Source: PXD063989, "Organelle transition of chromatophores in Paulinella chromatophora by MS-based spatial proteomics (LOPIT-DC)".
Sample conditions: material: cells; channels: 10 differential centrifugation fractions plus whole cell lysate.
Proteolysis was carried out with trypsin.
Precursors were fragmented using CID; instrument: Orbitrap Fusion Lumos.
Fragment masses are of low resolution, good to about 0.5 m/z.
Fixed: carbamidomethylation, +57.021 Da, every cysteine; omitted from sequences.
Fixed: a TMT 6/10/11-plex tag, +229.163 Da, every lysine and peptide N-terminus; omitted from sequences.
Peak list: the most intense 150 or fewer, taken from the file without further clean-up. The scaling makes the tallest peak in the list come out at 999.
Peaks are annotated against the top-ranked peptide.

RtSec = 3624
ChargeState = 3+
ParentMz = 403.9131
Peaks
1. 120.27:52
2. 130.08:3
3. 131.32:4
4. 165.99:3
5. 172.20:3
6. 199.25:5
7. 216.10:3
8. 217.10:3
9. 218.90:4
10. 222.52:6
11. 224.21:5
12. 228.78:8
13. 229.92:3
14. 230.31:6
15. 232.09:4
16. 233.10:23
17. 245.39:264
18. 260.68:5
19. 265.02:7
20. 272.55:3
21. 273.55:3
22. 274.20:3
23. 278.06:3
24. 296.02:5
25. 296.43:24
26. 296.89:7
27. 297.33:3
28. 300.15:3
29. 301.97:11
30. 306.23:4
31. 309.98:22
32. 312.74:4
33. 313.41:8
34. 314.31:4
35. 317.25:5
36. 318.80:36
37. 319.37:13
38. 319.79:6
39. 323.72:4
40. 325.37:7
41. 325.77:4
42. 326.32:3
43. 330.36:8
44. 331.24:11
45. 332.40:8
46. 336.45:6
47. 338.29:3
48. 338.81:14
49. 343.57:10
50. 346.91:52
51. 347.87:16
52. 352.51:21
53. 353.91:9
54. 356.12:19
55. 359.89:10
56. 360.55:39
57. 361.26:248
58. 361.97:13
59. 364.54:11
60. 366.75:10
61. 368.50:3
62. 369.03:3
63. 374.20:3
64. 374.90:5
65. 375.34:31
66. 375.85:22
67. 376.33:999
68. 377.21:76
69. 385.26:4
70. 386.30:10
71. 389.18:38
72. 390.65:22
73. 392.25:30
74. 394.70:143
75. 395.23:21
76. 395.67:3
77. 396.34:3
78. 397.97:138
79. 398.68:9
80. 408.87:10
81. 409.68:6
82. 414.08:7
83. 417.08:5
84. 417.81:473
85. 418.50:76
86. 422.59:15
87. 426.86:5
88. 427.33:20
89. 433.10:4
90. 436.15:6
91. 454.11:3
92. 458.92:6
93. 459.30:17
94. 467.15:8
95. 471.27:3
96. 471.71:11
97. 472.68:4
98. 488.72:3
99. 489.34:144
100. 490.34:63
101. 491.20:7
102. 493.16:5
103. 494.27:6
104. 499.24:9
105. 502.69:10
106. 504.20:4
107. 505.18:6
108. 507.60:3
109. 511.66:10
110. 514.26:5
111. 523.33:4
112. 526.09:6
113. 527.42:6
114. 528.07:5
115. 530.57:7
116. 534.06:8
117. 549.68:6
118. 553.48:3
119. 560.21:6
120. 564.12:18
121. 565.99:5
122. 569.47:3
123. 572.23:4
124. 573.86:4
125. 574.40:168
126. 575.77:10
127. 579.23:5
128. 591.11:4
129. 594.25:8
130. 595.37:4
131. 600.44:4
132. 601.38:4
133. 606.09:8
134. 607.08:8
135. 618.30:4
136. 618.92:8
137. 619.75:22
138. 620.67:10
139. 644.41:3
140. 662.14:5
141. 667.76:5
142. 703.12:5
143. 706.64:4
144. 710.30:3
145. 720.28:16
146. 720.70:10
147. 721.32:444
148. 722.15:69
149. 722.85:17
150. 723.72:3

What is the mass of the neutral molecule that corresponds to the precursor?
1208.717 Da. Working: subtract the proton mass 1.00728 from the m/z, then multiply by 3.

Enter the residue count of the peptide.
Residues: 7.

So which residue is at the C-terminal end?
K, lysine.

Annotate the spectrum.
489.34 [y2+] | 245.39 [y2++] | 318.80 [y3++] | 574.40 [b4+] | 721.32 [b5+] | 361.26 [b5++] | 417.81 [b6++] | 376.33 [y1+ or y4++] | 397.97 [precursor-H2O+++] | 120.27 [Imm-F] | 490.34 [y2+ isotope] | 722.15 [b5+ isotope]

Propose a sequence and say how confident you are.
TGADFLK (high)

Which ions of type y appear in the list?
y2 and y3.

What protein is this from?
Elongation factor G, mitochondrial (fus, B1X4W7), residues 140 to 146; it is shared, with other genes numbering 1.

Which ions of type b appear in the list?
b4, b5 and b6.